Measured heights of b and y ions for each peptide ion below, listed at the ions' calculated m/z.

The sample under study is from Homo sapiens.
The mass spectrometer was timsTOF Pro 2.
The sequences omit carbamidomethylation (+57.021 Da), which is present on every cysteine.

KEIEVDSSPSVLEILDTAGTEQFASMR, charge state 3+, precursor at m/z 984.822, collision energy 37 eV
1413.711 ... 152 (b13)
1313.579 ... 139 (y12)
1198.552 ... 291 (y11)
1171.584 ... 126 (b11)
1097.504 ... 190 (y10)
1026.467 ... 291 (y9)
985.484 ... 303 (b9)
984.491 ... 430 (y18++)
969.446 ... 253 (y8)
963.999 ... 683 (b18++)
928.480 ... 493 (b17++)
888.431 ... 696 (b8)
877.957 ... 480 (b16++)
868.398 ... 139 (y7)
801.399 ... 354 (b7)
763.901 ... 506 (b14++)
739.356 ... 683 (y6)
714.367 ... 291 (b6)
707.359 ... 999 (b13++)
611.297 ... 152 (y5)
549.256 ... 898 (y10++)
393.191 ... 303 (y3)
371.229 ... 544 (b3)

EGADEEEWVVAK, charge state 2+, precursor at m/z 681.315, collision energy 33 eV
1144.479 ... 309 (b10)
1104.521 ... 397 (y9)
989.494 ... 735 (y8)
946.342 ... 353 (b8)
860.451 ... 543 (y7)
731.409 ... 309 (y6)
631.221 ... 309 (b6)
602.366 ... 705 (y5)
416.287 ... 500 (y4)
317.218 ... 999 (y3)

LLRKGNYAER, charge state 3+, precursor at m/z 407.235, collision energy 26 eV
837.421 ... 212 (y7)
709.326 ... 59 (y6)
682.436 ... 51 (b6)
652.305 ... 42 (y5)
568.393 ... 288 (b5)
553.807 ... 999 (y9++)
538.262 ... 406 (y4)
511.371 ... 89 (b4)
497.265 ... 93 (y8++)
423.253 ... 229 (b7++)
375.199 ... 428 (y3)
304.162 ... 402 (y2)

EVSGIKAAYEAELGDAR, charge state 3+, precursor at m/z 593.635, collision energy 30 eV
1293.643 ... 225 (y12)
1248.611 ... 143 (b12)
1165.548 ... 195 (y11)
1119.568 ... 67 (b11)
1094.511 ... 67 (y10)
1048.531 ... 97 (b10)
1023.474 ... 152 (y9)
919.488 ... 67 (b9)
860.411 ... 277 (y8)
775.894 ... 201 (y15++)
756.425 ... 70 (b8)
732.378 ... 180 (y14++)
731.368 ... 502 (y7)
703.867 ... 165 (y13++)
685.388 ... 125 (b7)
660.331 ... 509 (y6)
647.325 ... 222 (y12++)
614.351 ... 79 (b6)
560.288 ... 265 (b11++)
531.289 ... 999 (y5)
486.256 ... 85 (b5)
418.204 ... 810 (y4)
378.716 ... 119 (b8++)
373.172 ... 88 (b4)
361.183 ... 64 (y3)
246.156 ... 372 (y2)
229.118 ... 34 (b2)
175.119 ... 222 (y1)

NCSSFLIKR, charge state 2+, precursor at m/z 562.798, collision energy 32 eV
1010.545 ... 438 (y8)
850.515 ... 999 (y7)
763.482 ... 605 (y6)
676.450 ... 289 (y5)
529.382 ... 88 (y4)
416.298 ... 596 (y3)
303.214 ... 210 (y2)
275.081 ... 587 (b2)

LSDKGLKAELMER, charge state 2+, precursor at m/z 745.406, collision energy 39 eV
1046.566 ... 282 (y9)
989.545 ... 448 (y8)
876.461 ... 858 (y7)
748.366 ... 666 (y6)
742.446 ... 166 (b7)
677.329 ... 423 (y5)
614.351 ... 999 (b6)
548.286 ... 295 (y4)
501.267 ... 653 (b5)
444.245 ... 307 (b4)
435.202 ... 128 (y3)
316.150 ... 128 (b3)

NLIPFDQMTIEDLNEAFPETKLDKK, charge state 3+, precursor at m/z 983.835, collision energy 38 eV
1361.686 ... 92 (y23++)
1305.705 ... 320 (y11)
1305.144 ... 999 (y22++)
1256.617 ... 84 (y21++)
1125.570 ... 328 (y19++)
996.020 ... 168 (y17++)
958.557 ... 84 (y8)
828.425 ... 183 (b7)
710.378 ... 206 (y12++)
700.366 ... 168 (b6)
503.319 ... 99 (y4)
341.218 ... 633 (b3)
275.208 ... 320 (y2)
228.134 ... 602 (b2)

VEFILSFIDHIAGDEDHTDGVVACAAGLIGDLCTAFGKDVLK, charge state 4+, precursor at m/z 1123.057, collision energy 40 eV
1557.795 ... 722 (b14)
1477.205 ... 461 (b28++)
1420.663 ... 154 (b27++)
1276.148 ... 784 (y25++)
1205.582 ... 799 (b22++)
1168.111 ... 522 (y23++)
1156.047 ... 446 (b21++)
1078.003 ... 676 (b19++)
1040.532 ... 476 (y20++)
1020.489 ... 338 (b18++)
689.387 ... 353 (b6)
626.342 ... 461 (y11++)
602.355 ... 154 (b5)
474.292 ... 384 (y4)
359.265 ... 999 (y3)

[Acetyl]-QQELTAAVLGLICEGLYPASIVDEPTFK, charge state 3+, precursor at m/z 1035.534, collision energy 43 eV
1203.626 ... 493 (y11)
1111.574 ... 493 (y20++)
1055.032 ... 654 (y19++)
1035.536 ... 999 (y9)
1026.521 ... 456 (y18++)
602.316 ... 456 (y11++)
418.213 ... 542 (y7++)

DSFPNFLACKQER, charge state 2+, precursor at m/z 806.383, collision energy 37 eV
1437.647 ... 145 (b12)
1262.631 ... 670 (y10)
1165.578 ... 670 (y9)
1051.535 ... 131 (y8)
904.467 ... 710 (y7)
821.383 ... 329 (b7)
791.383 ... 762 (y6)
720.346 ... 276 (y5)
708.299 ... 526 (b6)
560.315 ... 999 (y4)
447.187 ... 394 (b4)
432.220 ... 276 (y3)
350.135 ... 315 (b3)
304.162 ... 131 (y2)

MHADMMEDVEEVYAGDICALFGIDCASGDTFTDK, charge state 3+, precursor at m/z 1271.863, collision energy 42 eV
1651.644 ... 276 (b14)
1533.653 ... 500 (y14)
1417.543 ... 263 (b12)
1386.584 ... 500 (y13)
1313.078 ... 145 (y24++)
1299.555 ... 789 (b23++)
1216.479 ... 289 (y11)
1214.502 ... 315 (b21++)
1199.022 ... 605 (y22++)
1140.968 ... 145 (b20++)
1117.491 ... 145 (y21++)
1101.452 ... 131 (y10)
1084.426 ... 999 (b19++)
1060.390 ... 289 (b9)
941.421 ... 460 (y9)
783.352 ... 447 (y7)